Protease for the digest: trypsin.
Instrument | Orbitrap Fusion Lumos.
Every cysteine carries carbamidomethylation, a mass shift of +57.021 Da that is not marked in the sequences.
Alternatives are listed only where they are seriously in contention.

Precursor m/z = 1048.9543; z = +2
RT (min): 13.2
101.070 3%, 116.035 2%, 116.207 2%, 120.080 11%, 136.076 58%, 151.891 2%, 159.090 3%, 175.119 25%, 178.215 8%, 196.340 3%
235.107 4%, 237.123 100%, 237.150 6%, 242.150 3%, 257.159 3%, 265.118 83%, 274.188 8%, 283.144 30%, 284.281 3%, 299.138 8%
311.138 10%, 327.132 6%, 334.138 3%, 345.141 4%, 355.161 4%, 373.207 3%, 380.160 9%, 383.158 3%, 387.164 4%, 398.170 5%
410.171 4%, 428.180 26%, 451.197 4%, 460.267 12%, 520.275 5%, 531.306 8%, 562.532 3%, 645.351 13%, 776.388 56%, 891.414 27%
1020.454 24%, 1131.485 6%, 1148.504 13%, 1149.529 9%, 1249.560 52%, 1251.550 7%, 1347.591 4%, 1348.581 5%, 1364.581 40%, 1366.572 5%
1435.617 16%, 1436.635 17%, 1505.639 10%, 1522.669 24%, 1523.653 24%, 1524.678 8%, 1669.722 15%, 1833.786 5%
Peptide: TYYFSADTQEDMNAWVR (secure, 99%)
Chemical formula: C93H129N23O31S
Theoretical neutral mass: 2095.8946 Da
Precursor error: -0.2 ppm
Explained intensity: 83%
Bonds covered: 15 of 16
Observed mass: 2095.894 Da
Residues the ladder does not order: T1-Y2
What each peak is:
237.123	a2
265.118	b2
136.076	Y immonium
776.388	y6
1249.560	y10
1364.581	y11
283.144	internal YF-CO
891.414	y7
428.180	b3
175.119	y1
1522.669	y13
1020.454	y8
1435.617	y12
1669.722	y14
1148.504	y9
645.351	y5
460.267	y3
120.080	F immonium
1505.639	y13-NH3
311.138	internal YF
380.160	internal YFS-H2O
299.138	internal YY-CO
274.188	y2
531.306	y4
1131.485	y9-NH3
327.132	internal YY
398.170	internal YFS
235.107	internal FS
410.171	b3-H2O
345.141	internal DTQ
257.159	y2-NH3
101.070	Q immonium
159.090	W immonium